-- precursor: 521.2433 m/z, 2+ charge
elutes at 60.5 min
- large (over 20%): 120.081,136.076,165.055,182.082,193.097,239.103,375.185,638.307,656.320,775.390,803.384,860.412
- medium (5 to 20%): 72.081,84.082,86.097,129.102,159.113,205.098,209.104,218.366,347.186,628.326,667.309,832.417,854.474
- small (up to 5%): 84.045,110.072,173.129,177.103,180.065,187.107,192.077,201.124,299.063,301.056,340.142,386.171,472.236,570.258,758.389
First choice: RSMPPSFGY
Match confidence: very likely
Modified residues: none
Molecular formula: C47H68N12O13S
Theoretical neutral mass: 1040.4750 Da
Intensity explained: 77%
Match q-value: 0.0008
Protein: Integrin alpha-V (ITGAV, P06756)
Neutral mass: 1040.472 Da
Residues the ladder does not order: R1-M3, P5-S6
Ions assigned: 120.08 immonium F | 136.08 immonium Y | 177.10 internal-FG-CO | 182.08 y1 | 205.10 internal-FG | 239.10 y2 | 347.19 a3 | 375.19 b3 | 386.17 y3 | 472.24 b4 | 570.26 y5 | 628.33 a6 | 638.31 b6-H2O | 656.32 b6 | 667.31 y6 | 775.39 a7 | 803.38 b7 | 832.42 a8 | 860.41 b8

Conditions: The material is from Homo sapiens. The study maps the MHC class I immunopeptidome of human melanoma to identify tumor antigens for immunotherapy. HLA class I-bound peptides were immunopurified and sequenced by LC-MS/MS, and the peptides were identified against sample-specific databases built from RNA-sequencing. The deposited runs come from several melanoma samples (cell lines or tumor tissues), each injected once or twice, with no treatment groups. Measurement was carried out with no protease digestion. MS/MS acquired on orbitrap.